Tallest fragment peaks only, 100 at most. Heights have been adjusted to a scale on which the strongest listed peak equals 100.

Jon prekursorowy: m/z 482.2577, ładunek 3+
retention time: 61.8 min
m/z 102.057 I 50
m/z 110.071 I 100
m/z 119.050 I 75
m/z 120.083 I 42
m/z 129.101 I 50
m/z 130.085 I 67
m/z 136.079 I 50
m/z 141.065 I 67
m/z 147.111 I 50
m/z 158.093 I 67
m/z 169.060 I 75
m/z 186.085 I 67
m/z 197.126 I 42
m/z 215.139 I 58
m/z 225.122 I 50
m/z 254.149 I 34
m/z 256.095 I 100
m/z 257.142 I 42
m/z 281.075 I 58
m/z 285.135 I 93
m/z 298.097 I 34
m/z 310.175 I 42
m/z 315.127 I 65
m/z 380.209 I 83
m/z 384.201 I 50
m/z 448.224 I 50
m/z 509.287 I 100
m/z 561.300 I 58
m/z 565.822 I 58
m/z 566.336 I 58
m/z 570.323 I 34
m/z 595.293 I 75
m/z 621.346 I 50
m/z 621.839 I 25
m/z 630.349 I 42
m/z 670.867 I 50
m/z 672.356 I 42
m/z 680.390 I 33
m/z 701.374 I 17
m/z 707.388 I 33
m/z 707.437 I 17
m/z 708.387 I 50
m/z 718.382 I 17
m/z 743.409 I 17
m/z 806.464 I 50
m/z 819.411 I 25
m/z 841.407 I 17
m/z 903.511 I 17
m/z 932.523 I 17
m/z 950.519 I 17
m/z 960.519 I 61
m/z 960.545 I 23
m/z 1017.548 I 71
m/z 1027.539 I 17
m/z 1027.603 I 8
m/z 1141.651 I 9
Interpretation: NAELGGPVHFLYK
ID confidence: 99%
Formula: C68H101N17O18; Monoisotopic mass: 1443.7510 Da; Precursor mass error: +0.2 ppm; Explained intensity: 52%; Bond coverage: 10 of 12; Residues whose order the peaks leave open: N1-A2, F10-L11
Peak labels:
- 147.111: y1
- 310.175: y2
- 570.323: y4
- 707.388: y5
- 806.464: y6
- 903.511: y7
- 960.519: y8
- 1017.548: y9
- 509.287: y9^2
- 565.822: y10^2
- 630.349: y11^2
- 186.085: b2
- 315.127: b3
- 129.101: y1-H2O
- 130.085: y1-NH3
- 621.346: y11-H2O^2
- 621.839: y11-NH3^2
- 169.060: b2-NH3
- 158.093: a2
- 197.126: internal PV
- 254.149: internal GPV
- 285.135: internal HF
- 384.201: internal VHF
- 110.071: immonium H
- 120.083: immonium F

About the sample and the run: The sample originates from Arabidopsis thaliana. Subclass I SnRK2-GFP or GFP-only expressing Arabidopsis seedlings were treated with mannitol and immunoprecipitated with anti-GFP beads to find interacting proteins. Identified by LC-MS/MS, with GFP-only plants as the control for nonspecific binders. The sample: material: seedlings, GFP immunoprecipitate; extract: anti-GFP co-immunoprecipitation. Protein digestion was performed with trypsin. Mass spectrometer: TripleTOF 5600.